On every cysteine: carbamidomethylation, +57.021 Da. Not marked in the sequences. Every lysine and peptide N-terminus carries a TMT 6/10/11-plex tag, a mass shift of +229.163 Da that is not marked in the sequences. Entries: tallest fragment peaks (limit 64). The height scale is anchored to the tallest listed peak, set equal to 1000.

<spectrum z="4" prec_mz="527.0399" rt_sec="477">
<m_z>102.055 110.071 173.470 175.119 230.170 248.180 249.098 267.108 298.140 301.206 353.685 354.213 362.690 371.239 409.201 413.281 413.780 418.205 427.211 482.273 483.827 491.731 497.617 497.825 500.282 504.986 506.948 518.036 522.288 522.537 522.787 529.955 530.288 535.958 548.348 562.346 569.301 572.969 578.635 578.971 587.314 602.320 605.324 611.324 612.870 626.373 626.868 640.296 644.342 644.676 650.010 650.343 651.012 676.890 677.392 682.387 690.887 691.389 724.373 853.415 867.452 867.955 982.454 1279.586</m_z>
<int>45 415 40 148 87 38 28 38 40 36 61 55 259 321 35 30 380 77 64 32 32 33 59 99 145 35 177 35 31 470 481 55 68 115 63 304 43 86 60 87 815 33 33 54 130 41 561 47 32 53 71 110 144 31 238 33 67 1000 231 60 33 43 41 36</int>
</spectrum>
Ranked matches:
1. AAPKPAEEEHSEPVR, probability 0.99
Modified residues: only the fixed ones
Monoisotopic mass: 2104.1319 Da
Precursor mass error: -0.6 ppm
Matched intensity: 83%
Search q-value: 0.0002
Source protein: Putative myosin I binding protein (CTHT_0037770, G0S869)
Location: 499-513
Marked peaks:
m/z 691.389: b9 2+
m/z 587.314: y5
m/z 626.868: b8 2+
m/z 522.787: precursor-NH3 4+
m/z 522.537: precursor-H2O 4+
m/z 110.071: Imm-H
m/z 413.780: b4 2+
m/z 371.239: y3
m/z 562.346: b7 2+
m/z 362.690: y6 2+
m/z 724.373: y6
m/z 506.948: b10 3+
m/z 175.119: y1
m/z 500.282: y4
m/z 535.958: b11 3+
m/z 497.825: b6 2+
m/z 230.170: intact tag
m/z 578.971: b12 3+
m/z 418.205: y7-H2O 2+
m/z 427.211: y7 2+
m/z 353.685: y6-H2O 2+
m/z 853.415: y7
m/z 578.635: y13 3+
m/z 354.213: y3-NH3
m/z 611.324: b13 3+
m/z 644.676: b14 3+ 13C
m/z 640.296: y11 2+
m/z 102.055: Imm-E
m/z 867.955: b12 2+
m/z 569.301: y5-H2O
m/z 982.454: y8
m/z 298.140: int PAE
m/z 267.108: int EH
m/z 301.206: b1
m/z 1279.586: y11
m/z 682.387: b9-H2O 2+
m/z 867.452: y13 2+
m/z 491.731: y8 2+
m/z 602.320: y14 3+
m/z 482.273: y4-H2O
m/z 644.342: b14 3+
m/z 249.098: int EH-H2O

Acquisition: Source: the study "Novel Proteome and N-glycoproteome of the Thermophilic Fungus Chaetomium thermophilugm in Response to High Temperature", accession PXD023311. Taxonomy: Thermochaetoides thermophila. Experimental condition: strain: CGMCC 3.17990; material: mycelium; medium: CCM medium; time: 3 days growth; temperature: 30, 50 and 55 °C mixed in one TMT set; fraction: 3. Digest: trypsin. Fragmentation by HCD; spectra measured on Q Exactive Plus.